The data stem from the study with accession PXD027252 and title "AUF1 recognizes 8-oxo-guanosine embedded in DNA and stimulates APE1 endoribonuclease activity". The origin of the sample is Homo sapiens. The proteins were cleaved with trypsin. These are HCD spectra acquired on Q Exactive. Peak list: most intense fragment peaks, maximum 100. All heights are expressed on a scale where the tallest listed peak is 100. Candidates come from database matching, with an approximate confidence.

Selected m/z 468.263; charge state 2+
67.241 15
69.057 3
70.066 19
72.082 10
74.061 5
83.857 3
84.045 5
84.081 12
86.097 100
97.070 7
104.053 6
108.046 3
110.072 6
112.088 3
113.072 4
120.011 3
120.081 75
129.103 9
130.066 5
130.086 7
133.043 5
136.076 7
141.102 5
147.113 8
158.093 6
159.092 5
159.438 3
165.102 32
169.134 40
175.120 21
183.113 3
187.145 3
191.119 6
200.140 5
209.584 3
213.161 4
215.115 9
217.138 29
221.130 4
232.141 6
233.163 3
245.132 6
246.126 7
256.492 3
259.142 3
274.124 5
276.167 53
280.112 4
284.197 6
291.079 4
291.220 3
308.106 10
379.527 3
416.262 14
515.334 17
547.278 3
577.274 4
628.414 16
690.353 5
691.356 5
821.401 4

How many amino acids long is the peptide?
Its length is 8 residues.

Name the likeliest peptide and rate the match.
FC[Carbamidomethyl]LVAIGR
Est. probability: 0.99
Runners-up: none close

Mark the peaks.
72.082: imm V
86.097: imm L/I
112.088: imm R-NH3
120.081: imm F
133.043: imm C(cam)
158.093: y1-NH3
175.120: y1
213.161: LV internal
215.115: y2-NH3
232.141: y2
246.126: C[Carbamidomethyl]L-CO internal
274.124: C[Carbamidomethyl]L internal
280.112: a2
284.197: LVA internal
308.106: b2
416.262: y4
515.334: y5
628.414: y6

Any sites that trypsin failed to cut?
Missed sites: 0.

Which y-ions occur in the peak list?
y1, y2, y4, y5 and y6.